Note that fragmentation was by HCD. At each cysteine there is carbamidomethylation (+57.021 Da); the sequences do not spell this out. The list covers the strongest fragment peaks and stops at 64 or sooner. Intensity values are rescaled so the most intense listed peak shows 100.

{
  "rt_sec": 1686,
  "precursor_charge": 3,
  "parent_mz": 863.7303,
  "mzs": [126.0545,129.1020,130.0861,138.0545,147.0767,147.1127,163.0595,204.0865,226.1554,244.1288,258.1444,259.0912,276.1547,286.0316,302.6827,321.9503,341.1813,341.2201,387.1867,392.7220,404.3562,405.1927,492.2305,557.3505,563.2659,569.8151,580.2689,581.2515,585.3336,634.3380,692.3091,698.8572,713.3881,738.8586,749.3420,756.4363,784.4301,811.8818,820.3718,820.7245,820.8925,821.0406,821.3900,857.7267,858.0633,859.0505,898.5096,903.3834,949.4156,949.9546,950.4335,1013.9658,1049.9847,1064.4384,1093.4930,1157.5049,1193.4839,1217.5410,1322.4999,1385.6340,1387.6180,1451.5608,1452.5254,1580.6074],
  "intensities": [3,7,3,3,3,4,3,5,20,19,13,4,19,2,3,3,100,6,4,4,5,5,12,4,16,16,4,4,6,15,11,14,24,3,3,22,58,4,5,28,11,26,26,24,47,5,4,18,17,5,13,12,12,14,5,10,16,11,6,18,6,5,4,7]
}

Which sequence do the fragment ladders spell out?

The precursor has m/z 863.7303 and charge 3+, which gives a neutral mass of 2588.169 Da.

For the y series, read from the C-terminus and start from water plus a proton (19.018):
y1 147.1127: +128.0949 = K
y2 276.1547: +129.0420 = E
y3 405.1927: +129.0380 = E
y4 492.2305: +87.0378 = S
y5 563.2659: +71.0354 = A
y6 692.3091: +129.0432 = E
y7 820.3718: +128.0627 = Q
y8 949.4156: +129.0438 = E
y9 1064.4384: +115.0228 = D
y10 1193.4839: +129.0455 = E
y12 1451.5608: +258.0769 = a gap consistent with E + E
y13 1580.6074: +129.0466 = E
Gap from the last y ion to MH+: 1008.57 = a stretch of undetermined residues

b series, read from the N-terminus, beginning at a proton (1.007):
b? 585.3336: +584.3263 = a stretch of undetermined residues
b? 713.3881: +128.0545 = Q
b? 784.4301: +71.0420 = A

From b 784.4301, y 1580.6074 and the neutral mass: 225.15 = possibly K + P (order not shown)

What the steps support is [584.3263 Da]QA[225.15 Da]E[258.0769 Da]EDEQEASEEK; they leave the rest open.

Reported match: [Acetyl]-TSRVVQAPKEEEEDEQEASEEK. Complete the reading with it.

Gap 584.3263 -> [Acetyl]-TSRVV (584.328)
Gap 225.15 -> PK (225.148)
Gap 258.0769 -> EE (258.085)
Calculated mass 2588.173 Da; observed 2588.169 Da.

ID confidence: confident, 99%
Peak labels:
129.1020	y1-H2O
130.0861	y1-NH3
147.1127	y1
226.1554	internal PK
258.1444	y2-H2O
259.0912	internal EE
276.1547	y2
387.1867	y3-H2O
392.7220	b7++
405.1927	y3
492.2305	y4
563.2659	y5
569.8151	b10++
585.3336	b5
634.3380	b11++
692.3091	y6
698.8572	b12++
713.3881	b6
756.4363	a7
784.4301	b7
811.8818	b14-H2O++
820.3718	y7
820.8925	b14++
857.7267	precursor-H2O+++
858.0633	precursor-NH3+++
903.3834	y15++
949.4156	y8
1013.9658	b17++
1064.4384	y9
1093.4930	y19-NH3++
1157.5049	b20++
1193.4839	y10
1451.5608	y12
1580.6074	y13